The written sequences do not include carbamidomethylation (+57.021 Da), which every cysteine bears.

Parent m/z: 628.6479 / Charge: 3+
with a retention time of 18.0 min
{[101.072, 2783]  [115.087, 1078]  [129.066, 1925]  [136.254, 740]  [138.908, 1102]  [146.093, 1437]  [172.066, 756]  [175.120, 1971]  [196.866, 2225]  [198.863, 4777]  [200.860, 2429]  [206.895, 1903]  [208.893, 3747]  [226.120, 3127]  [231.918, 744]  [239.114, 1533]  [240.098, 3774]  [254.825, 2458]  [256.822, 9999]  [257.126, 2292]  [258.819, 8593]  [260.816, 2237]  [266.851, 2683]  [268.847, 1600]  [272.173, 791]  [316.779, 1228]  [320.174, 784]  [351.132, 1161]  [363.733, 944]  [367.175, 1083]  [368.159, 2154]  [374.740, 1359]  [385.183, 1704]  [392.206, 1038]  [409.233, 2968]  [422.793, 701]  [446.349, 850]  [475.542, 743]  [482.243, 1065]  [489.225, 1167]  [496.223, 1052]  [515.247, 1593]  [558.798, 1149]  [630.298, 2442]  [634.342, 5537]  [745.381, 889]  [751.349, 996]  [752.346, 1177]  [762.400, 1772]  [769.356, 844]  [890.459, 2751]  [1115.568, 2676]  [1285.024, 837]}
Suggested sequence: QQQQQQPQQQPQPHR
Confidence in the match: 99%
Mods: none; Bond coverage: 8 of 14; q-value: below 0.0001; Source protein: PH domain-containing protein (CAALFM_C111930WA, A0A1D8PF97); Location: 986-1000; Taxon: Candida albicans; Observed mass: 1882.922 Da; Residues whose order the peaks leave open: P7-Q8, P11-Q12, P13-H14
Ions assigned: y1 at 175.120, y3 at 409.233, y5 at 634.342, y6 at 762.400, y7 at 890.459, y9 at 1115.568, b2 at 257.126, b3 at 385.183, b6 at 769.356, y3-NH3 at 392.206, y6-NH3 at 745.381, b2-H2O at 239.114, b2-NH3 at 240.098, b3-H2O at 367.175, b3-NH3 at 368.159, b6-H2O at 751.349, a1 at 101.072

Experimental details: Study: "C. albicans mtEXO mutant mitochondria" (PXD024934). The sample was sourced from Candida albicans. Sample conditions: material: isolated mitochondria; extract: FASP trypsin digest. The proteins had been digested by trypsin. The peptide ions were fragmented by HCD; the mass spectrometer was LTQ Orbitrap Elite.